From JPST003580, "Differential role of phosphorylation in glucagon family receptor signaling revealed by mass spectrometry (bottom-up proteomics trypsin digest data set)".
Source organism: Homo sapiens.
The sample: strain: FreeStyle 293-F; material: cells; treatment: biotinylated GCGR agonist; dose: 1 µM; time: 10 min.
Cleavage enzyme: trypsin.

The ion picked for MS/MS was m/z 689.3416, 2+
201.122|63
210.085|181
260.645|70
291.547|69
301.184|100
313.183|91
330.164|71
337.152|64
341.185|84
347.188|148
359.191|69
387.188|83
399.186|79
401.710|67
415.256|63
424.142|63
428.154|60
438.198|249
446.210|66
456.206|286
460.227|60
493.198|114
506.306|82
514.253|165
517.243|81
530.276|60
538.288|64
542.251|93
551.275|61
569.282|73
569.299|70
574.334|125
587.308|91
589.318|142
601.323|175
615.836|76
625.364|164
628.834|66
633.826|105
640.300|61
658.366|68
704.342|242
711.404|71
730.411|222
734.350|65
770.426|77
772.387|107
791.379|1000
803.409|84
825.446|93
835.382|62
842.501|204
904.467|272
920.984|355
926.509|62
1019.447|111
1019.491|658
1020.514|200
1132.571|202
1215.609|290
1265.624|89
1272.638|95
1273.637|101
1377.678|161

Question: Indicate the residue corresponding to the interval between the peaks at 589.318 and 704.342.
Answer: Spacing 115.024 -> aspartate (D), residue mass 115.027.

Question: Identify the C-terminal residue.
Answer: That is lysine (K).

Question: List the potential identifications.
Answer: GSTLDLSDLEAEK
Reliability: confident, 99%

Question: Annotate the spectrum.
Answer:
mz,ion
791.379,y7
1019.491,y9
1215.609,y11-H2O
456.206,b5-H2O
904.467,y8
704.342,y6
1132.571,y10
1377.678,prec
347.188,y3
589.318,y5
587.308,b6
341.185,b4-H2O
387.188,y7-H2O²⁺
330.164,y3-NH3
569.299,b6-H2O
359.191,b4
201.122,int. LS

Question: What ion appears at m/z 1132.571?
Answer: m/z 1132.571 represents y10, namely the last 10 residues (LDLSDLEAEK), charge 1+.

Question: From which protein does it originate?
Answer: Stearoyl-CoA desaturase (SCD, O00767), residues 197 to 209.

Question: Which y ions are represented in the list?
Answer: y3, y5, y6, y7, y8, y9 and y10.

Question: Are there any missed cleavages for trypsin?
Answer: No missed cleavages.